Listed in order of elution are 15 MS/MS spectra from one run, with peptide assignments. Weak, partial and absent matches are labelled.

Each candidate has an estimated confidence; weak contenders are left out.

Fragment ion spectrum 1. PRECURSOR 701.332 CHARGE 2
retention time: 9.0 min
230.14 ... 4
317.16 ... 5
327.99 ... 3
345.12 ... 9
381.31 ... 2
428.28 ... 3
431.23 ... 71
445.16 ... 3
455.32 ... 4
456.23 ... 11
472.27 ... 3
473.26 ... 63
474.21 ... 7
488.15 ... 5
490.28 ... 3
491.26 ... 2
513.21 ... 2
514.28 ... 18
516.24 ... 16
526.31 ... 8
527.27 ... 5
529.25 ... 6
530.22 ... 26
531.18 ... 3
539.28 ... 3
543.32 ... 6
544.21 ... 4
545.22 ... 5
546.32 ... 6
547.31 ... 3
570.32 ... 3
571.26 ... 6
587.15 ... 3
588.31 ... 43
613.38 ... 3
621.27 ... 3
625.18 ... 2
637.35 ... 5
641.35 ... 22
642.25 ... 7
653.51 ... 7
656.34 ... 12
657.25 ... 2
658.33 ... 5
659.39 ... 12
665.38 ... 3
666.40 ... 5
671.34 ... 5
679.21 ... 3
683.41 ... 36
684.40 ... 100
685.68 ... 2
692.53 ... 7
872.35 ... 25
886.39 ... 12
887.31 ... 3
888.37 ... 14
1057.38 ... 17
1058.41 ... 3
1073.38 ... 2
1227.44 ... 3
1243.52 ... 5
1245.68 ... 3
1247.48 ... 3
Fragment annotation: 317.16 (a1), 345.12 (y3 or b1), 456.23 (y4-NH3), 473.26 (y4), 474.21 (y4 M+1), 488.15 (a3), 513.21 (y5-NH3), 516.24 (b3), 530.22 (y5), 531.18 (y5 M+1), 613.38 (b4), 872.35 (b7), 886.39 (y9), 887.31 (y9 M+1), 1057.38 (y11 or b9), 1227.44 (b11)
Candidate peptides: {"[TMT6plex]-DGNPGSDGQP[Oxidation]GR": "55%"}

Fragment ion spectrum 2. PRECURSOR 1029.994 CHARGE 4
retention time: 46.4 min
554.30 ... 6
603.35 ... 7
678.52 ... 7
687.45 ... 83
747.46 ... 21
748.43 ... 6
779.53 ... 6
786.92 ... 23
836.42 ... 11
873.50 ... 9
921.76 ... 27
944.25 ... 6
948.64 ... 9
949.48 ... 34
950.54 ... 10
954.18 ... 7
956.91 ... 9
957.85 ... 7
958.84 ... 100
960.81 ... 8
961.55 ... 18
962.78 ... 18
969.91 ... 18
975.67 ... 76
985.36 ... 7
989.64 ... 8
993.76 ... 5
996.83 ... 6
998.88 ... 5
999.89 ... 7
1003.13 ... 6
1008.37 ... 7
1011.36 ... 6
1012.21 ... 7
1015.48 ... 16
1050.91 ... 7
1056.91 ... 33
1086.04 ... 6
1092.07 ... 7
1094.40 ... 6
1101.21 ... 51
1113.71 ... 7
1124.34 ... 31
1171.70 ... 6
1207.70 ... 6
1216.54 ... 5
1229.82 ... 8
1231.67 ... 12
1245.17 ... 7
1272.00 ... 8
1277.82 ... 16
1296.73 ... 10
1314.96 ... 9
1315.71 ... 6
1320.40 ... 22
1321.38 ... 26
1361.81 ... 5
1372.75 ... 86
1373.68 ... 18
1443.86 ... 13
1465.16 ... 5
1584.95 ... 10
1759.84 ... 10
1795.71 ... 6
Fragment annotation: 554.30 (b4), 603.35 (y4), 687.45 (y12++), 747.46 (y6), 748.43 (y6 M+1), 779.53 (b6), 786.92 (y22+++), 836.42 (b7), 873.50 (y16++), 949.48 (b8), 950.54 (b8 M+1), 958.84 (y18++), 1056.91 (y31+++), 1092.07 (b21-H2O++), 1101.21 (b21++), 1124.34 (b33+++), 1231.67 (b11), 1277.82 (y38+++), 1314.96 (b26++), 1372.75 (b27++), 1443.86 (y28++), 1465.16 (b29++), 1584.95 (y31++), 1759.84 (b17)
Candidate peptides: {"[TMT6plex]-GPP[Oxidation]GPQGLPGQP[Oxidation]GTAGEP[Oxidation]GRDGNP[Oxidation]GSDGQP[Oxidation]GRDGSP[Oxidation]GGK[TMT6plex]": "35%"}

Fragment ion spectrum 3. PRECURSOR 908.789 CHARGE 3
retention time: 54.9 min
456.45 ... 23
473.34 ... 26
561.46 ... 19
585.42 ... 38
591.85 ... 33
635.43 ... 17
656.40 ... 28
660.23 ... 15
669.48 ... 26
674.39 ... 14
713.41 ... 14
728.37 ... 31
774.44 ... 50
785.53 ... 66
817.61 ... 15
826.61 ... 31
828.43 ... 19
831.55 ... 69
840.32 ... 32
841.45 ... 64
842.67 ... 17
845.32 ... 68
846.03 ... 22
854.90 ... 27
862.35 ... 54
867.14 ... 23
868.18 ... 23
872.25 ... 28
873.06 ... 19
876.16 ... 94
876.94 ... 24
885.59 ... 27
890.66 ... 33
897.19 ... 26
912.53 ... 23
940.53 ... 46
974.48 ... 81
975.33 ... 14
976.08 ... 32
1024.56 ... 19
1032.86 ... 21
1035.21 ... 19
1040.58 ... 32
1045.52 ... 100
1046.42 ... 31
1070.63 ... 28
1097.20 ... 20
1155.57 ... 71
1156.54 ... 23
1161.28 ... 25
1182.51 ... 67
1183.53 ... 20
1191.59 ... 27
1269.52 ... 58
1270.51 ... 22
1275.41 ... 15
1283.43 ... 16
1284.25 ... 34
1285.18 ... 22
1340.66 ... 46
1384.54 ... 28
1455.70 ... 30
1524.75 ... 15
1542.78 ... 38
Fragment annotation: 456.45 (b2), 585.42 (b3), 591.85 (y10++), 635.43 (y11++), 656.40 (b4), 660.23 (y5), 713.41 (b5), 728.37 (b12++), 774.44 (y6), 785.53 (y14++), 828.43 (y7-NH3), 831.55 (b14-H2O++), 840.32 (b14++), 841.45 (b6), 845.32 (y7), 867.14 (b15-H2O++), 876.16 (b15++), 912.53 (b7), 940.53 (b16++), 974.48 (y8), 975.33 (y8 M+1), 976.08 (b17++), 1032.86 (b18++), 1035.21 (y19++), 1040.58 (b8), 1045.52 (y9), 1046.42 (y9 M+1), 1070.63 (y20++), 1097.20 (b19++), 1155.57 (b9), 1156.54 (b9 M+1), 1161.28 (b20++), 1182.51 (y10), 1183.53 (y10 M+1), 1191.59 (y22++), 1269.52 (y11), 1270.51 (y11 M+1), 1340.66 (y12), 1455.70 (b12), 1524.75 (b13-H2O), 1542.78 (b13)
Candidate peptides: {"[TMT6plex]-LLEAGQAQDTQASHAEANQQQTR": "99%"}

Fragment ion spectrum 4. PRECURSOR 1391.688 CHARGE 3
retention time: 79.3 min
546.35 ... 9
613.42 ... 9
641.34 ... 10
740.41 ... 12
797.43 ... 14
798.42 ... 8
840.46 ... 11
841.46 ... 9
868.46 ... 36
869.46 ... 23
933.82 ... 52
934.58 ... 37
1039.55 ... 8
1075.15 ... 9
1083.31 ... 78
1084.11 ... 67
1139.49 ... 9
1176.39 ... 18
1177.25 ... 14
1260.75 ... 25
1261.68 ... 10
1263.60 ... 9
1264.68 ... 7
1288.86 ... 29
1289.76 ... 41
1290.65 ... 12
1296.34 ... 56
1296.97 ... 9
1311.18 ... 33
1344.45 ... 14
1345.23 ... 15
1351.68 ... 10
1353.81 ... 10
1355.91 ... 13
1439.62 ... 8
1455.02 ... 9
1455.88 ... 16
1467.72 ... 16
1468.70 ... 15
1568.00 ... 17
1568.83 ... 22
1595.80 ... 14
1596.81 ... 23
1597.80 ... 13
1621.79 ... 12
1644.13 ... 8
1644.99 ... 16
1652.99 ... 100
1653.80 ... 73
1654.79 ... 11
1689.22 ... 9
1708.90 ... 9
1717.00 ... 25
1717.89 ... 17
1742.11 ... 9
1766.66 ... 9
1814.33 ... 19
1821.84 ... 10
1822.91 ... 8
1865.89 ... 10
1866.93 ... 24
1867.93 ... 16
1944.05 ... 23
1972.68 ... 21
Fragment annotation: nothing assigned
Candidate peptides: no reliable match

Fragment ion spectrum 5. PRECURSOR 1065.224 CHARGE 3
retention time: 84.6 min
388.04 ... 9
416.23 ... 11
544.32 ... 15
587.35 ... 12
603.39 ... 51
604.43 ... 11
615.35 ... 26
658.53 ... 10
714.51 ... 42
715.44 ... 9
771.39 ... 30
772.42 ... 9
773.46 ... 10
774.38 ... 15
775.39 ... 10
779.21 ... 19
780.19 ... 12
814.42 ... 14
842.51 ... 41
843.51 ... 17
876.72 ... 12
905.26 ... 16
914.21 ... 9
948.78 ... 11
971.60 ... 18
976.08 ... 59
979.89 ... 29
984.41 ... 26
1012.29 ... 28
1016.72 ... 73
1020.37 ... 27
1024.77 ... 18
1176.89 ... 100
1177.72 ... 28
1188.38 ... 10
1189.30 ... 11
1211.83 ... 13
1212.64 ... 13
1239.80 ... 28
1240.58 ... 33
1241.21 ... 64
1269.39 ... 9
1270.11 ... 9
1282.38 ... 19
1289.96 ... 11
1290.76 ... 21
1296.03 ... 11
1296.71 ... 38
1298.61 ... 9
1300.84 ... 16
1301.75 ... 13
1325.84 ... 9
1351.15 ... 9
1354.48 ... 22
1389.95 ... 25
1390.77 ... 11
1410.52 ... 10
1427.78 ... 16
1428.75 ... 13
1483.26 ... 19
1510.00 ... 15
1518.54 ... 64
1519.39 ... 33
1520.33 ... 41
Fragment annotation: 416.23 (b2), 544.32 (b4), 587.35 (a5), 603.39 (y4), 604.43 (y4 M+1), 615.35 (b5), 714.51 (b6 or y13++), 771.39 (b7), 772.42 (b7 M+1), 773.46 (y6), 842.51 (b8), 843.51 (b8 M+1), 876.72 (y17++), 905.26 (y18++), 948.78 (y19++), 1176.89 (y25++), 1239.80 (b28++), 1240.58 (y27++), 1296.03 (b29++), 1298.61 (b14), 1325.84 (y29++), 1354.48 (y30++), 1389.95 (y31++), 1427.78 (y13), 1428.75 (y13 M+1)
Candidate peptides: {"[TMT6plex]-GEAGAVGAP[Oxidation]GSAGASGPGGLP[Oxidation]GERGAAGIP[Oxidation]GGK[TMT6plex]": "55%"}

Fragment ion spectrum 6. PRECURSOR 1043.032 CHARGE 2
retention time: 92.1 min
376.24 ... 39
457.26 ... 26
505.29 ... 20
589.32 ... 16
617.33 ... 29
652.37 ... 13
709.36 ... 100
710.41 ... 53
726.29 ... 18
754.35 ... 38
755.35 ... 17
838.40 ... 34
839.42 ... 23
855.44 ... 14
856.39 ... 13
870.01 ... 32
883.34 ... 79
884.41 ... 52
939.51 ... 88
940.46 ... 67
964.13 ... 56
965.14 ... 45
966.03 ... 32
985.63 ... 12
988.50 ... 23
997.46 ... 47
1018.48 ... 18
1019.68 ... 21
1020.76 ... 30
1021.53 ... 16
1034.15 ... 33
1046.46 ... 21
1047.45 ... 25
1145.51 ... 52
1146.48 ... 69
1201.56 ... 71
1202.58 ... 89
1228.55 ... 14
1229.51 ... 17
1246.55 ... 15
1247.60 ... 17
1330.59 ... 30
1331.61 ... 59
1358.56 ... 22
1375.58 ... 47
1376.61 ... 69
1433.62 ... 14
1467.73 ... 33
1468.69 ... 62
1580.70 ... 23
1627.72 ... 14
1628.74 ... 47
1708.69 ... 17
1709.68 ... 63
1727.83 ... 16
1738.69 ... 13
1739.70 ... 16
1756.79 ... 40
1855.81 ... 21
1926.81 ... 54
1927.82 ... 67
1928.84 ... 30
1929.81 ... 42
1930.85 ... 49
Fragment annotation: 376.24 (y1), 457.26 (b2), 505.29 (y2), 589.32 (a3), 617.33 (b3), 652.37 (y3), 709.36 (y4), 710.41 (y4 M+1), 726.29 (a4), 754.35 (b4), 755.35 (b4 M+1), 838.40 (y5), 839.42 (y5 M+1), 855.44 (a5), 883.34 (b5), 884.41 (b5 M+1), 939.51 (y6), 940.46 (y6 M+1), 1018.48 (a6), 1046.46 (b6), 1145.51 (b7), 1201.56 (y8), 1228.55 (b8-H2O), 1229.51 (b8-NH3), 1246.55 (b8), 1330.59 (y9), 1358.56 (b9-NH3), 1375.58 (b9), 1467.73 (y10), 1627.72 (y11), 1708.69 (b12), 1738.69 (y12-NH3), 1739.70 (y12-NH3 M+1)
Candidate peptides: {"[TMT6plex]-VQC[Carbamidomethyl]HEYVTEGFEK[TMT6plex] selected as M+1": "99%"}

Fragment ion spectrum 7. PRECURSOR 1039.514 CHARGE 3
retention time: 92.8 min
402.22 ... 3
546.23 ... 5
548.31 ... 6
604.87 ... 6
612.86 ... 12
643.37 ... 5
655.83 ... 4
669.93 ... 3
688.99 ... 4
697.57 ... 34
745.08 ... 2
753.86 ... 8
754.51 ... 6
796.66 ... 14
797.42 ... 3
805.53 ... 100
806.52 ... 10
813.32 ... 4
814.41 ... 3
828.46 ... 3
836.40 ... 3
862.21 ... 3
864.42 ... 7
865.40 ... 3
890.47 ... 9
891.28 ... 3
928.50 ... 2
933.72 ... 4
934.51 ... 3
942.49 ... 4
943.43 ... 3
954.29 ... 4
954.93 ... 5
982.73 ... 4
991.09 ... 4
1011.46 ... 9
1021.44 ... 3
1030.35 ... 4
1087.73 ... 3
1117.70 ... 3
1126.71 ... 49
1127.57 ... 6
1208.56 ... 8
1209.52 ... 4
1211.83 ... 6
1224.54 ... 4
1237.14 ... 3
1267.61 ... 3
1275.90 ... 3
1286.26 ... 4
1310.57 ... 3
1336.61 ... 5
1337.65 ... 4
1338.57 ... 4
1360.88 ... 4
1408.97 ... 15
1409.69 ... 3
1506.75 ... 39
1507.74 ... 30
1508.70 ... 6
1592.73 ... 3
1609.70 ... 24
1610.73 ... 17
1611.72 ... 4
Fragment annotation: nothing assigned
Candidate peptides: no confident match

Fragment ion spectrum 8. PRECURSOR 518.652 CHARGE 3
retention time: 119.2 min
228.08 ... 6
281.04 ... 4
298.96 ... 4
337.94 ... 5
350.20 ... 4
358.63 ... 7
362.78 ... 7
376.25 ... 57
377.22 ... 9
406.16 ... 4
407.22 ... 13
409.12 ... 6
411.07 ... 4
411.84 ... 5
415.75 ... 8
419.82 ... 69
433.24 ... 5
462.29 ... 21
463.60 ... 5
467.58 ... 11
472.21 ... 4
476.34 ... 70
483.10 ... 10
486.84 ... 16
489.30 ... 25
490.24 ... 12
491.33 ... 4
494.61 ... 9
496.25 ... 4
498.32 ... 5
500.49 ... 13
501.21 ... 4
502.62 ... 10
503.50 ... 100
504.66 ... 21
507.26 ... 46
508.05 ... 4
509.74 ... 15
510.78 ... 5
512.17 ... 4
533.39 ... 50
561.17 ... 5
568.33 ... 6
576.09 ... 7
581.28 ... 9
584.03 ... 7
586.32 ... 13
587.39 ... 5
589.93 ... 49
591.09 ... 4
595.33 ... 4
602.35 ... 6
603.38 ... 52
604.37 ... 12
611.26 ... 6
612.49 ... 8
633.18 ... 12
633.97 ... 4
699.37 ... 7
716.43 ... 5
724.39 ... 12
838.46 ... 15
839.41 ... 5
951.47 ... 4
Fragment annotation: 358.63 (y4++), 362.78 (b4++), 376.25 (y1), 377.22 (y1 M+1), 415.75 (y5++), 419.82 (b5++), 476.34 (b6++), 489.30 (y2), 512.17 (b2), 533.39 (b7++), 581.28 (b8-NH3++ or b8-H2O++), 586.32 (y8++ or y3-NH3), 589.93 (b8++), 603.38 (y3), 604.37 (y3 M+1), 611.26 (b3), 716.43 (y4), 724.39 (b4), 838.46 (b5), 839.41 (b5 M+1), 951.47 (b6)
Candidate peptides: {"[TMT6plex]-H[Oxidation]EVININLK[TMT6plex]": "55%"}

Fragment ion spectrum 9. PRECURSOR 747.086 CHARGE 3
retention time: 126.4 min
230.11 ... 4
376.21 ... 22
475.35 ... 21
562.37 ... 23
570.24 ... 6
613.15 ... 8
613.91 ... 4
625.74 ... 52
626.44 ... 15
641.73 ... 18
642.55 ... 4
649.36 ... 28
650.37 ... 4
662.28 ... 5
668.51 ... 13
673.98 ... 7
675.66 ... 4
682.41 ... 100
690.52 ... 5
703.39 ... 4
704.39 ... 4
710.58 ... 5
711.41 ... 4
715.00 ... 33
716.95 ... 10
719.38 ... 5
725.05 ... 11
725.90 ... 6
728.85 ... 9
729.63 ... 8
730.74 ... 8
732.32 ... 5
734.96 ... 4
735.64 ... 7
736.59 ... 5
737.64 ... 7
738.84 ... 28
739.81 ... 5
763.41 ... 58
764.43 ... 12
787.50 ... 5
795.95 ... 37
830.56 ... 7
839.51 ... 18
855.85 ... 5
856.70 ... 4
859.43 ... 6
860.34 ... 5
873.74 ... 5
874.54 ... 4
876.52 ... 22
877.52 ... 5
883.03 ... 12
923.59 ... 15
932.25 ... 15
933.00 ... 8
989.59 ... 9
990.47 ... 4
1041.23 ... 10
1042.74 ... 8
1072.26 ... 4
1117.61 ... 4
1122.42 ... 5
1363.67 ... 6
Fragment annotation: 376.21 (y1), 475.35 (y2), 562.37 (y3), 625.74 (b9++), 649.36 (y4), 650.37 (y4 M+1), 682.41 (b10++), 738.84 (b11++), 763.41 (y5), 764.43 (y5 M+1), 795.95 (b12++), 839.51 (b13++), 859.43 (y6-NH3), 876.52 (y6), 877.52 (y6 M+1), 883.03 (b14++), 923.59 (b15-H2O++), 989.59 (y7), 990.47 (y7 M+1), 1117.61 (y8), 1122.42 (b8), 1363.67 (b10)
Candidate peptides: {"[TMT6plex]-RESGTTAW[Trp->Kynurenin]QLINSSVK[TMT6plex]": "80%"}

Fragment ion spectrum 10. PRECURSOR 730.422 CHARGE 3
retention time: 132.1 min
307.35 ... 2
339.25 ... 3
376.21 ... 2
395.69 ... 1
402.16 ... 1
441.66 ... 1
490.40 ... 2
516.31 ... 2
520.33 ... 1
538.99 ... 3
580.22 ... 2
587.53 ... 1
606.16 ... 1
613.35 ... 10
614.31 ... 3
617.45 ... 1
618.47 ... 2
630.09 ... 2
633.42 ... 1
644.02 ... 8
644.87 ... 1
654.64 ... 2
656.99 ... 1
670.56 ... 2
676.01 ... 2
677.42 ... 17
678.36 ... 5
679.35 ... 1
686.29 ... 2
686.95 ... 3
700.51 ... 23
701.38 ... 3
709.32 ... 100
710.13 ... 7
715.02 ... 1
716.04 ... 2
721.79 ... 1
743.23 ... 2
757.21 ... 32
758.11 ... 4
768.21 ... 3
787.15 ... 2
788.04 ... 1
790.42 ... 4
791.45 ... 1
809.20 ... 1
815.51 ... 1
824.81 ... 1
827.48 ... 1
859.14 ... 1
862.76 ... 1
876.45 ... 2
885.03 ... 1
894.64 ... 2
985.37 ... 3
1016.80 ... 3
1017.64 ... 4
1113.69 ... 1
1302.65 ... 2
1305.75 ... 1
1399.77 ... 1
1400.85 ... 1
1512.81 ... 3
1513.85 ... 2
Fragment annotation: nothing assigned
Candidate peptides: unassigned

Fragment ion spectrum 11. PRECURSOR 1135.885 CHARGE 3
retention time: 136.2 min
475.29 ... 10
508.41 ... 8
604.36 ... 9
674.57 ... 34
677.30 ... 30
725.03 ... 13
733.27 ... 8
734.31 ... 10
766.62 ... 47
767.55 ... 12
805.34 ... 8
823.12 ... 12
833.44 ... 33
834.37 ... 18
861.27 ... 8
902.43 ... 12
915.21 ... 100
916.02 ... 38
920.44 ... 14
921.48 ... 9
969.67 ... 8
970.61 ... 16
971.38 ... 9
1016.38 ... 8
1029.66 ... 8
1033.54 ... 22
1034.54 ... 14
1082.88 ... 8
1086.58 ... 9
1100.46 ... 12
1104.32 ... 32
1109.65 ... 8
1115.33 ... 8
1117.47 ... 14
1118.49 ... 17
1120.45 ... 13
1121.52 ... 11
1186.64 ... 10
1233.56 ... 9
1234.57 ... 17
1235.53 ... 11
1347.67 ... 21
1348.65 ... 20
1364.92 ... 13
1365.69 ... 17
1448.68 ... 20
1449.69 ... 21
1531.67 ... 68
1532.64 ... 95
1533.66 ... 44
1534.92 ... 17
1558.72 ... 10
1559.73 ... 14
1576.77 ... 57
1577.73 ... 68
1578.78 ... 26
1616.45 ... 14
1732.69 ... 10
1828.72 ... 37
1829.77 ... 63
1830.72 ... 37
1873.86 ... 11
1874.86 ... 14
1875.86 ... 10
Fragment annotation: 475.29 (b3 or y3), 674.57 (b12++), 677.30 (b5), 733.27 (y5), 734.31 (b6), 766.62 (y12++), 805.34 (a7), 823.12 (y13++ or y21-H2O+++), 833.44 (b7), 834.37 (b7 M+1), 861.27 (y6), 902.43 (b8-H2O), 915.21 (y15++), 920.44 (b8), 921.48 (b8 M+1), 1029.66 (y17++), 1033.54 (b9), 1034.54 (b9 M+1), 1100.46 (y8-NH3), 1117.47 (y8), 1120.45 (b10), 1121.52 (b10 M+1), 1186.64 (y20++), 1234.57 (b11), 1235.53 (b11 M+1), 1347.67 (b12), 1348.65 (b12 M+1), 1364.92 (y24++), 1448.68 (b13), 1449.69 (b13 M+1), 1531.67 (y12), 1558.72 (b14-H2O), 1559.73 (y28++), 1576.77 (b14), 1577.73 (b14 M+1), 1828.72 (y15), 1873.86 (b17), 1874.86 (b17 M+1)
Candidate peptides: {"[TMT6plex]-GTSSDGVSLSNLTQPSLPTTDQQQEEHYR selected as M+1": "75%", "[TMT6plex]-GTSSDGVSLSNLTQPSLPTTDQ[Deamidated]QQEEHYR": "5%"}
Either deamidation, or the instrument picked a heavier isotope.

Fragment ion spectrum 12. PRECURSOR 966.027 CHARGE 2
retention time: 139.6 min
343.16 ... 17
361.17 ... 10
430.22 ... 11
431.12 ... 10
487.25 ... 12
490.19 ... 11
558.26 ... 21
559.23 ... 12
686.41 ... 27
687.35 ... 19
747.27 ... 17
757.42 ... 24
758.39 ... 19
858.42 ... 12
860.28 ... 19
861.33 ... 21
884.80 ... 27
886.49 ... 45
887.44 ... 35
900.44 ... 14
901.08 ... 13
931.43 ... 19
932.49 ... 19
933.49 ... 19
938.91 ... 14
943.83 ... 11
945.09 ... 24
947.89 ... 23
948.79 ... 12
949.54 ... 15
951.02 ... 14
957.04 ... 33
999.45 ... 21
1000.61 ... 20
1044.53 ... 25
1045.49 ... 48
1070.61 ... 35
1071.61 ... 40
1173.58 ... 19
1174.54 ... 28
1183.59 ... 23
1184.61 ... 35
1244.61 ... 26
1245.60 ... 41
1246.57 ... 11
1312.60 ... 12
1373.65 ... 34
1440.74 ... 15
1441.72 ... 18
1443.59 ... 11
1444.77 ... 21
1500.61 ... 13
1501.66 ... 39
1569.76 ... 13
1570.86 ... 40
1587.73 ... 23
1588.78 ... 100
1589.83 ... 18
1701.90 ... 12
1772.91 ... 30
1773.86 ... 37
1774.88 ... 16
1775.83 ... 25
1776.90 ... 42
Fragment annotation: 343.16 (b1 or y3-H2O), 361.17 (y3), 430.22 (b2), 487.25 (b3), 490.19 (y4), 558.26 (b4), 686.41 (b5), 747.27 (y6), 757.42 (b6), 858.42 (a7), 860.28 (y7), 886.49 (b7), 931.43 (y8), 999.45 (b8), 1044.53 (y9), 1070.61 (b9), 1173.58 (y10), 1183.59 (b10), 1244.61 (y11), 1440.74 (b12), 1443.59 (y13), 1500.61 (y14), 1569.76 (b13 or y15-H2O), 1587.73 (y15)
Candidate peptides: {"[TMT6plex]-LSGAQAELALQEESVR selected as M+1": "85%", "[TMT6plex]-LSGAQ[Deamidated]AELALQEESVR": "10%"}
Either deamidation, or the instrument picked a heavier isotope.

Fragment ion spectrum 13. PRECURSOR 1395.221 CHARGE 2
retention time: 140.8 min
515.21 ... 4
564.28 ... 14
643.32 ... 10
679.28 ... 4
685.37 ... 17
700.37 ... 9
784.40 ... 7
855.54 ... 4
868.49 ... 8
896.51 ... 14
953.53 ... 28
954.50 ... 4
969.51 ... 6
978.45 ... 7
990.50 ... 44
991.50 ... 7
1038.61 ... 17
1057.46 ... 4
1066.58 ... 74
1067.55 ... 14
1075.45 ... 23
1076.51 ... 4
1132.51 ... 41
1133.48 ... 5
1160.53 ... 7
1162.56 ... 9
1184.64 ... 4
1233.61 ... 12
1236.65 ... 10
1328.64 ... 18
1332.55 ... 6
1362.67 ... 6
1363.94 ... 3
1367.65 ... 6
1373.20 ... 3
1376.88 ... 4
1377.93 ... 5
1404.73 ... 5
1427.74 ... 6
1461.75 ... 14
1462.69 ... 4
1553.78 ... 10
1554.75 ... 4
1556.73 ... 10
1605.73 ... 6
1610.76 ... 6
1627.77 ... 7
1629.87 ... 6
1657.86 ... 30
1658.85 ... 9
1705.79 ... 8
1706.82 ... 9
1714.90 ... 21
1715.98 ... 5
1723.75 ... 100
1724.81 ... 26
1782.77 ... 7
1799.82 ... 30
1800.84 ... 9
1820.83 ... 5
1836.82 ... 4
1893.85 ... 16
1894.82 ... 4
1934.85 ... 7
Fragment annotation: nothing assigned
Candidate peptides: no confident match

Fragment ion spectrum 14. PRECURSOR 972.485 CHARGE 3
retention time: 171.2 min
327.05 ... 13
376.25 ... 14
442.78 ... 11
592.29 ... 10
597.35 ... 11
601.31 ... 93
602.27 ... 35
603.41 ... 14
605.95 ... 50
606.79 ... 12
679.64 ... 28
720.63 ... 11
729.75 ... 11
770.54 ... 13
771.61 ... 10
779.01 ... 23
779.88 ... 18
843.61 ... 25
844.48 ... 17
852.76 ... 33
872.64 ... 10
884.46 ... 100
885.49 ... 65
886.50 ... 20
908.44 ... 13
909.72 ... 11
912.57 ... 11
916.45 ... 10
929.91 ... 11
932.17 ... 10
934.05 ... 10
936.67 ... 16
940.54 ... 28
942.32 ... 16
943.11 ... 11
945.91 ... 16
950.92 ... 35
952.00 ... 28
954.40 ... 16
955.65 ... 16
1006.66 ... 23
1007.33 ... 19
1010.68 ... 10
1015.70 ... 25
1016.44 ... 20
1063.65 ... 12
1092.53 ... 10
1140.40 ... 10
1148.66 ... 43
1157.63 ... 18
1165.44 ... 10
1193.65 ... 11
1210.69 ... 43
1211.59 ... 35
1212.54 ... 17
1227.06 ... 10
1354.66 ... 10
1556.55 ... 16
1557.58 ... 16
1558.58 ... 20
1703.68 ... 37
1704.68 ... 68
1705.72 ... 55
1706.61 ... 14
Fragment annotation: 376.25 (y1), 442.78 (y6++), 601.31 (y3), 602.27 (y3 M+1), 605.95 (y9++), 884.46 (y6), 885.49 (y6 M+1), 1016.44 (b16++), 1193.65 (y9-NH3), 1210.69 (y9), 1211.59 (y9 M+1), 1558.58 (b12)
Candidate peptides: {"[TMT6plex]-VYCNMETGQTCVFPTQPSVPQK[TMT6plex]": "85%"}

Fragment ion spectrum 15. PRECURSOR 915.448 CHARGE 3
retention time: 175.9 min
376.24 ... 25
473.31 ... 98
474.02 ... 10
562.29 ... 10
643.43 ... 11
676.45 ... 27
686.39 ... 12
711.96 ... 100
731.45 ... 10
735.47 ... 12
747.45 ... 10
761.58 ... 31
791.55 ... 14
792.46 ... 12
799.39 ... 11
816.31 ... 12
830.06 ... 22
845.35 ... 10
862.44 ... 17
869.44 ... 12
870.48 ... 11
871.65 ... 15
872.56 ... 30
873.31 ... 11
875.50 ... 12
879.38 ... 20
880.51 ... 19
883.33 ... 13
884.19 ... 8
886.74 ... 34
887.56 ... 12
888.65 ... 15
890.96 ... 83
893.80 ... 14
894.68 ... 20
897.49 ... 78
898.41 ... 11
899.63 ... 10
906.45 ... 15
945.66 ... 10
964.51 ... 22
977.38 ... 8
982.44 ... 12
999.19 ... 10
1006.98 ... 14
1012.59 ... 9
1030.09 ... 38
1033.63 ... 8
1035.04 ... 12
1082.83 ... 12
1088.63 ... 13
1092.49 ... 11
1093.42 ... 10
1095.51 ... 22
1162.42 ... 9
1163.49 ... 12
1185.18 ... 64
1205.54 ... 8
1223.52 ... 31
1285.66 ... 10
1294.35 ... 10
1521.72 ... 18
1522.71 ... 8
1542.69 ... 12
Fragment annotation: 376.24 (y1), 562.29 (y3), 676.45 (y4), 711.96 (b10++), 747.45 (y5), 761.58 (y12++ or b11++), 845.35 (y6-NH3), 862.44 (y6), 875.50 (b13-H2O++), 964.51 (b6-H2O), 977.38 (y7), 982.44 (b6), 1030.09 (y17-H2O++), 1035.04 (b16++), 1092.49 (y8), 1093.42 (y8 M+1), 1095.51 (b7), 1185.18 (b19++), 1205.54 (y9-H2O or b8-H2O), 1223.52 (y9), 1521.72 (y12 or b11)
Candidate peptides: {"[TMT6plex]-QFYDQALQQAVMDDDANN[Deamidated]AK[TMT6plex]": "75%", "[TMT6plex]-QFYDQALQQAVMDDDAN[Deamidated]NAK[TMT6plex]": "15%"}
The fragments leave the site open.

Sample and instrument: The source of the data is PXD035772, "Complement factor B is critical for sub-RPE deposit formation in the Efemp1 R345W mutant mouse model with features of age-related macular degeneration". The origin of the sample is Mus musculus. The digestion used trypsin. Instrument and fragmentation method: Orbitrap Fusion Lumos, CID. The fragment scans are low resolution (about ±0.5 m/z).